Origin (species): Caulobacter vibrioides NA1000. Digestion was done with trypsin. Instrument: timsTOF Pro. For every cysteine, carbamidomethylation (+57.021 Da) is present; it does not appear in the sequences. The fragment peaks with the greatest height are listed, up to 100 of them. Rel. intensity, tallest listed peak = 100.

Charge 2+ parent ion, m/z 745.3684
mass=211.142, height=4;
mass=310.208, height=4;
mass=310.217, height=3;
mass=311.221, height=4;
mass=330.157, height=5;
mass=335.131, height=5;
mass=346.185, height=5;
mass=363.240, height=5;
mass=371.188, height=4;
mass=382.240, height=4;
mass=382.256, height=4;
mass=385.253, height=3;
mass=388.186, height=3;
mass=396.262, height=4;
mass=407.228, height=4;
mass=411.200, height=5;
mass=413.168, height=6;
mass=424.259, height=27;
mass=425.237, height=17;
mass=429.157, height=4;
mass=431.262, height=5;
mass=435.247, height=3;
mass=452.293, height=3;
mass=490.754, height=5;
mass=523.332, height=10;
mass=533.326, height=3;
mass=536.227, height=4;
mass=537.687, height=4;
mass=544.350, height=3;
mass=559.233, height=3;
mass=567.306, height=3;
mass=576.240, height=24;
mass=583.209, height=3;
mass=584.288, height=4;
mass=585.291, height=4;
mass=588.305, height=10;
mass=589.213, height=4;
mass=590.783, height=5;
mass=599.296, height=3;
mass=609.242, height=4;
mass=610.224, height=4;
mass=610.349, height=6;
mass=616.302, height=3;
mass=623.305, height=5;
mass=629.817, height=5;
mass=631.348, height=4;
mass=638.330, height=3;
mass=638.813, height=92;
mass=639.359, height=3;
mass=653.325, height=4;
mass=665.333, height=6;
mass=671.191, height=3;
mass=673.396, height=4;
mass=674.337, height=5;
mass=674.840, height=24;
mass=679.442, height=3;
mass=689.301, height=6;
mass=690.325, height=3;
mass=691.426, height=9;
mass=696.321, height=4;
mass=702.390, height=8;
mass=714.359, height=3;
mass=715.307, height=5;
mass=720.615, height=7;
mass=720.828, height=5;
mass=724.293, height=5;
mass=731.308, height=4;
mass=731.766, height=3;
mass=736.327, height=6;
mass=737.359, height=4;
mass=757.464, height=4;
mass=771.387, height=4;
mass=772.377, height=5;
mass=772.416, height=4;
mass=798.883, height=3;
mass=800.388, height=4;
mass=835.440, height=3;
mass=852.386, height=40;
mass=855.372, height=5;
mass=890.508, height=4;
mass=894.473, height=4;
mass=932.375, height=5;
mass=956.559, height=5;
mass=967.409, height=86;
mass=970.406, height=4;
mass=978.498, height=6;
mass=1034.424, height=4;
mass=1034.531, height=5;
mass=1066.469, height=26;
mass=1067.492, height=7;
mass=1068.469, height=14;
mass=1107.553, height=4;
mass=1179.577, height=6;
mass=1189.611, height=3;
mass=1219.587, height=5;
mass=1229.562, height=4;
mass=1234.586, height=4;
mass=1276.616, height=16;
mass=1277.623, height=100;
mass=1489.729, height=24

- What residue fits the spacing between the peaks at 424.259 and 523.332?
  The distance between the peaks is 99.073, which fits the residue mass of valine (V), 99.068.

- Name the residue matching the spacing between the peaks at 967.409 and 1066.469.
  A gap of 99.060 fits valine (V), residue mass 99.068.

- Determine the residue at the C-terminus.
  That is arginine (R).

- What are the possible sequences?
  AAAPLVDYLDDNGR (very high, 99%)

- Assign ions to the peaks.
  [(346.185, "y_3"), (576.240, "y_5"), (852.386, "y_7"), (967.409, "y_8"), (1066.469, "y_9"), (1179.577, "y_10"), (1276.616, "y_11"), (638.813, "y_11++"), (674.337, "y_12++"), (424.259, "b_5"), (523.332, "b_6"), (629.817, "y_11-H2O++"), (665.333, "y_12-H2O++"), (396.262, "a_5"), (1489.729, "parent"), (588.305, "int(PLVDY)")]